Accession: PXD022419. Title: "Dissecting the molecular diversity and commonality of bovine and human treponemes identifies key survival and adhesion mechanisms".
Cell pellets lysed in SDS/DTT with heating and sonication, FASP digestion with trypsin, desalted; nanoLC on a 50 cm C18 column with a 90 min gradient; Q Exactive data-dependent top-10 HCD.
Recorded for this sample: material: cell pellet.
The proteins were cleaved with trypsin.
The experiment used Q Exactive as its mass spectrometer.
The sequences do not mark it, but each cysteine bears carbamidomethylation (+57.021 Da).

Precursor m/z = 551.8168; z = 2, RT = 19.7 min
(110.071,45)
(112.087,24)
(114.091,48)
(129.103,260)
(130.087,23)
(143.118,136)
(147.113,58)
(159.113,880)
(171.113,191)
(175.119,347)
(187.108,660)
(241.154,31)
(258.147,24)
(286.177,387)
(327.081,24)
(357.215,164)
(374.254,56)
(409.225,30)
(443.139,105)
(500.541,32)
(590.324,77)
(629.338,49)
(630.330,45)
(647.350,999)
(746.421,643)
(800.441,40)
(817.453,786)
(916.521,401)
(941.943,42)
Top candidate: SVVAVGSEAKR
Confidence: 99%
Modified residues: none
Precursor error: +4.4 ppm
Bond coverage: 7 of 10
Precursor neutral mass: 1101.619 Da
Order taken from the database: S1-V2, S7-E8, A9-K10
Matched peaks: 647.350 (y6), 159.113 (a2), 817.453 (y8), 187.108 (b2), 746.421 (y7), 916.521 (y9), 286.177 (b3), 175.119 (y1), 171.113 (internal-VA), 357.215 (b4), 143.118 (internal-VA-28), 590.324 (y5), 374.254 (y3), 629.338 (y6-18), 630.330 (y6-17), 409.225 (y8^2), 112.087 (Imm-R-17)